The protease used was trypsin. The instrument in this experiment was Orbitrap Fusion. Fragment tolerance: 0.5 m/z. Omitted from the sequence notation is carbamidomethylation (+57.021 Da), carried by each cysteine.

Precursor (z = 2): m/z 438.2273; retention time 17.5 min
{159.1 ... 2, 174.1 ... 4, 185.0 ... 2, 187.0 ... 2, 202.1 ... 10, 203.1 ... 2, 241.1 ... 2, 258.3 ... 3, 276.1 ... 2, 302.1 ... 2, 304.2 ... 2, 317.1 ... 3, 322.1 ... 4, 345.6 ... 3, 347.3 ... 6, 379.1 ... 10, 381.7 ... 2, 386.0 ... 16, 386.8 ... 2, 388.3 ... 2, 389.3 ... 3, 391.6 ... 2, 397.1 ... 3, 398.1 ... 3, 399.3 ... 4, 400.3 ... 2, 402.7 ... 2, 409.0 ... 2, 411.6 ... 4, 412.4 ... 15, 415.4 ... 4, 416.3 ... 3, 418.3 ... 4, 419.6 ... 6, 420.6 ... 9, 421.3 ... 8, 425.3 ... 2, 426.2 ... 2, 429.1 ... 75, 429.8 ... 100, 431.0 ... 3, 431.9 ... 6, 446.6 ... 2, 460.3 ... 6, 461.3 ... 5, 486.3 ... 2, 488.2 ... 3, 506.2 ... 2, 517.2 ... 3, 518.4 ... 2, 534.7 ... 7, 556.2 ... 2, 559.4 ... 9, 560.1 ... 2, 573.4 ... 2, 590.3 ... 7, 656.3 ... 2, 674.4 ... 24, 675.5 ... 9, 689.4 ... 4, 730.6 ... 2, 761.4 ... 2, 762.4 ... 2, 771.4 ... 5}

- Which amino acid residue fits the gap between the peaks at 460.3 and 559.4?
  Taking the difference yields 99.1, in agreement with valine (V), residue mass 99.1.

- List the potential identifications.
  NSDVLAEK
Estimated confidence: 0.99
Runners-up: none

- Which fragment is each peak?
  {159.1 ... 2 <?>, 174.1 ... 4 <a2+>, 185.0 ... 2 <?>, 187.0 ... 2 <?>, 202.1 ... 10 <b2+>, 203.1 ... 2 <?>, 241.1 ... 2 <?>, 258.3 ... 3 <?>, 276.1 ... 2 <?>, 302.1 ... 2 <?>, 304.2 ... 2 <?>, 317.1 ... 3 <b3+>, 322.1 ... 4 <?>, 345.6 ... 3 <?>, 347.3 ... 6 <y3+>, 379.1 ... 10 <?>, 381.7 ... 2 <?>, 386.0 ... 16 <?>, 386.8 ... 2 <?>, 388.3 ... 2 <?>, 389.3 ... 3 <?>, 391.6 ... 2 <?>, 397.1 ... 3 <?>, 398.1 ... 3 <?>, 399.3 ... 4 <?>, 400.3 ... 2 <?>, 402.7 ... 2 <?>, 409.0 ... 2 <?>, 411.6 ... 4 <?>, 412.4 ... 15 <?>, 415.4 ... 4 <?>, 416.3 ... 3 <?>, 418.3 ... 4 <?>, 419.6 ... 6 <?>, 420.6 ... 9 <?>, 421.3 ... 8 <?>, 425.3 ... 2 <?>, 426.2 ... 2 <?>, 429.1 ... 75 <p-H2O++>, 429.8 ... 100 <?>, 431.0 ... 3 <?>, 431.9 ... 6 <?>, 446.6 ... 2 <?>, 460.3 ... 6 <y4+>, 461.3 ... 5 <?>, 486.3 ... 2 <?>, 488.2 ... 3 <?>, 506.2 ... 2 <?>, 517.2 ... 3 <?>, 518.4 ... 2 <?>, 534.7 ... 7 <?>, 556.2 ... 2 <?>, 559.4 ... 9 <y5+>, 560.1 ... 2 <?>, 573.4 ... 2 <?>, 590.3 ... 7 <?>, 656.3 ... 2 <?>, 674.4 ... 24 <y6+>, 675.5 ... 9 <y6+ M+1>, 689.4 ... 4 <?>, 730.6 ... 2 <?>, 761.4 ... 2 <?>, 762.4 ... 2 <?>, 771.4 ... 5 <?>}

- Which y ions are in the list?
  y3, y4, y5 and y6.

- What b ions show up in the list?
  b2 and b3.

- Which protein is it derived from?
  Alpha/beta hydrolase (B2M23_19705, A0AAC9QY62), residues 39 to 46.

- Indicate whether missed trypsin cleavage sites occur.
  None.